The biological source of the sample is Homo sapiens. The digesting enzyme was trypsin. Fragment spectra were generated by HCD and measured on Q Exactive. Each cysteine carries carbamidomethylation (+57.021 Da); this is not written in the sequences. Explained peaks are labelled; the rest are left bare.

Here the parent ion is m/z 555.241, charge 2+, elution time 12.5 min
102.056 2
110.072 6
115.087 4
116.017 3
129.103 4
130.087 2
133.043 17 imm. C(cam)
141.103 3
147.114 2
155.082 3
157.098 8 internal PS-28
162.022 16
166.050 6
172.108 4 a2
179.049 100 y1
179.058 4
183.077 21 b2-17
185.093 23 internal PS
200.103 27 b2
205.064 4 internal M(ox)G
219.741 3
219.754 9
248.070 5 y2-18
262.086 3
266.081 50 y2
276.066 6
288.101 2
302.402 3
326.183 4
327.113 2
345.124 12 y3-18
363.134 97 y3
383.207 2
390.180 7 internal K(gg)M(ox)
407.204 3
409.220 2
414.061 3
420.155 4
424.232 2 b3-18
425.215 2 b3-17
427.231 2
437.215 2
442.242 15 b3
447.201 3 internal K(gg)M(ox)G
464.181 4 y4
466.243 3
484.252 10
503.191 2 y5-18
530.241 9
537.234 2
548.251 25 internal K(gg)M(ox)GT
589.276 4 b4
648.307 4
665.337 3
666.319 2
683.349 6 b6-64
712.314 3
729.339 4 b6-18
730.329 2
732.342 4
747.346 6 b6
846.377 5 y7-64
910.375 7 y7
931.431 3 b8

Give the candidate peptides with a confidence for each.
1. AQK(gg)M(ox)GTPSC [near certain, 99%]

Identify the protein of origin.
DnaJ homolog subfamily B member 12 (DNAJB12, Q9NXW2), residues 355 to 363.

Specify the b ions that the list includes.
b2, b3, b4, b6 and b8.